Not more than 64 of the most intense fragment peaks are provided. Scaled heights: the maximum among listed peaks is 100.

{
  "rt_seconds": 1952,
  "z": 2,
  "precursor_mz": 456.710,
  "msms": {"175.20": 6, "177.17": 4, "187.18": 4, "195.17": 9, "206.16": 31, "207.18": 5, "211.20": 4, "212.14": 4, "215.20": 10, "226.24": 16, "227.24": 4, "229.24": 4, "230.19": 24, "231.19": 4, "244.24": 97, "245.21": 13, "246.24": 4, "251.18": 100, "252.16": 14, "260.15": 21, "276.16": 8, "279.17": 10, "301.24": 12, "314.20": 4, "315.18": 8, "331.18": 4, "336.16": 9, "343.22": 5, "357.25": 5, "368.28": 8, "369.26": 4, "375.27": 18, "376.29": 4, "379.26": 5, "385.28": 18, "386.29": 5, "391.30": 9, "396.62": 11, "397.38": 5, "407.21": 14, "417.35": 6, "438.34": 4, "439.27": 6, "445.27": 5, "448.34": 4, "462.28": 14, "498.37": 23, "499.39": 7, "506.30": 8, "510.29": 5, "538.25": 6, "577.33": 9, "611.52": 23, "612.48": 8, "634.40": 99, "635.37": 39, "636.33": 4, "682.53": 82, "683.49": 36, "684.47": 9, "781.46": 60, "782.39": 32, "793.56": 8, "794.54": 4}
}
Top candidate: MFGAMMPK
Estimated confidence: 0.99
Calculated mass: 911.4067 Da
Share of listed intensity explained: 52%
Bond coverage: 6 of 7
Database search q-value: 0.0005
Order taken from the database: P7-K8
What each peak is: 226.24: y2-H2O | 244.24: y2 | 251.18: a2 | 279.17: b2 | 336.16: b3 | 357.25: y3-H2O | 375.27: y3 | 376.29: y3+i | 379.26: a4 | 391.30: y7^2 | 407.21: b4 | 506.30: y4 | 510.29: a5 | 538.25: b5 | 577.33: y5 | 634.40: y6 | 635.37: y6+i | 781.46: y7 | 782.39: y7+i

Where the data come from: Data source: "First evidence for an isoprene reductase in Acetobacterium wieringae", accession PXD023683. Conditions of this sample: organism: enrichment culture (Acetobacterium wieringae and Comamonas sp.); material: cells; medium: H2/bicarbonate minimal medium; treatment: isoprene; time: 10 days. The peptides come from proteins digested with trypsin. Acquisition: HCD on Orbitrap Fusion Lumos. Fragment tolerance: 0.5 m/z.